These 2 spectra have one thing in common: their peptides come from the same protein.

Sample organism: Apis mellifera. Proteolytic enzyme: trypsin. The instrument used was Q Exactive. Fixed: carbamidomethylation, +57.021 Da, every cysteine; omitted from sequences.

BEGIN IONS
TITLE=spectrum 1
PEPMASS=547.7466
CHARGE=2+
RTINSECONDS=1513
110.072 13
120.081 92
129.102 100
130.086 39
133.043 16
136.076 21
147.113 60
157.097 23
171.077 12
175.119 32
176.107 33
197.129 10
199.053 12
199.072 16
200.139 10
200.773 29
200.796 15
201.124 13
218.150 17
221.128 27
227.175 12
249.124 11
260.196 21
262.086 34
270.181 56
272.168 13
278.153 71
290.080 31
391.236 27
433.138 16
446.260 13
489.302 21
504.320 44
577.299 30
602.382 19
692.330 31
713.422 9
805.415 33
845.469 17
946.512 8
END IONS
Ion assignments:
mz,ion
129.102,y1-H2O
130.086,y1-NH3
133.043,a1
147.113,y1
260.196,y2
262.086,a2
290.080,b2
433.138,int(DMGE)
446.260,y4
577.299,y5
692.330,y6
805.415,y7
Putative peptide: CEIDMGEIK [99%]

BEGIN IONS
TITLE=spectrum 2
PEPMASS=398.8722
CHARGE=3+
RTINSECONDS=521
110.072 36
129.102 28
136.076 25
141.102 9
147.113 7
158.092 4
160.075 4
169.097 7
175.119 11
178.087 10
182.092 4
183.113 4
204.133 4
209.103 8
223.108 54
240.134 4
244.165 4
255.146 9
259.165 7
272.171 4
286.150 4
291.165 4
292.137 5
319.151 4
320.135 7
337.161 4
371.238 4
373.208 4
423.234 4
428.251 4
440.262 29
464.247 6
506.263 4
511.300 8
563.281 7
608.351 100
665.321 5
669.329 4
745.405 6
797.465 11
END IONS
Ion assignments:
mz,ion
110.072,immonium H
136.076,immonium Y
141.102,int(PA-CO)
158.092,y1-NH3
169.097,int(PA)
175.119,y1
209.103,int(AH)
223.108,a2
240.134,int(APA)
255.146,y2-NH3
272.171,y2
337.161,int(QAH)
373.208,y7++
423.234,y4-NH3
440.262,y4
464.247,y9-NH3++
511.300,y5
608.351,y6
745.405,y7
Putative peptide: SYQAHPAPAPR [99%]

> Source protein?
Annexin (LOC409068, A0A7M7LS63).

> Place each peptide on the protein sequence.
SYQAHPAPAPR (178-188), CEIDMGEIK (468-476).

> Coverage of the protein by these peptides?
20/508 residues (4%).